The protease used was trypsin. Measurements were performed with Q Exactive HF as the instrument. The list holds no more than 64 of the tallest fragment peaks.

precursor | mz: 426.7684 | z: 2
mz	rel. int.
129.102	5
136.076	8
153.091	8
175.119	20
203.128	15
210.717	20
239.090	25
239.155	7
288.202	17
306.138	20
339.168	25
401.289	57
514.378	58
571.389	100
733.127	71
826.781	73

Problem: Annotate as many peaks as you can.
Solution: 175.119 is y1; 288.202 is y2; 401.289 is y3; 514.378 is y4; 571.389 is y5; 339.168 is b4

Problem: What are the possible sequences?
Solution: [Gln->pyro-Glu]-QAVGLLLR
Match confidence: 99%